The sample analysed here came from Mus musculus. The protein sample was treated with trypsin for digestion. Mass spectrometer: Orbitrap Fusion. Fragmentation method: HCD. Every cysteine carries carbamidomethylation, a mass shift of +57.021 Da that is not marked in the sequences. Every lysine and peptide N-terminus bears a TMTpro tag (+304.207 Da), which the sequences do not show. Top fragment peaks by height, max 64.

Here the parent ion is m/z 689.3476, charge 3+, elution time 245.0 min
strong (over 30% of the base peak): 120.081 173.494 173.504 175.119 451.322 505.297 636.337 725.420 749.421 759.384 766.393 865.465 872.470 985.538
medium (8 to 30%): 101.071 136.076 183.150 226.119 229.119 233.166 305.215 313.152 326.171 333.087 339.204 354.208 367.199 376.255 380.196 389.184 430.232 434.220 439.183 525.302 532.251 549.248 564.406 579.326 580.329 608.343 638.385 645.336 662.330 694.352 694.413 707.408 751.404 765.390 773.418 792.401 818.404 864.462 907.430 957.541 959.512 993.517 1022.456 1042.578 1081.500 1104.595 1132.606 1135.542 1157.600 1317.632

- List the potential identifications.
  AEMICN(deam)GILPIDQMR
Estimated probability: 99%
Next best: none

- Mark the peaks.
  101.071 [imm(Q)]; 175.119 [y1+]; 305.215 [tag ion]; 326.171 [internal PID]; 333.087 [internal CN(deam)G]; 376.255 [b1+]; 380.196 [y6++]; 434.220 [y3+]; 505.297 [b2+]; 549.248 [y4+]; 608.343 [a3+]; 636.337 [b3+]; 662.330 [y5+]; 749.421 [b4+]; 759.384 [y6+]; 872.470 [y7+]; 1042.578 [y9+]; 1081.500 [b7+]; 1157.600 [y10+]; 1317.632 [y11+]

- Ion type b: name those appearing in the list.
  b1, b2, b3, b4 and b7.

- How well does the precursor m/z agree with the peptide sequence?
  A theoretical m/z of 689.3516 puts the error at -5.9 ppm.

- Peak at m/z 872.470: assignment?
  The signal at m/z 872.470 corresponds to y7+, namely the last 7 residues (LPIDQMR), charge 1+.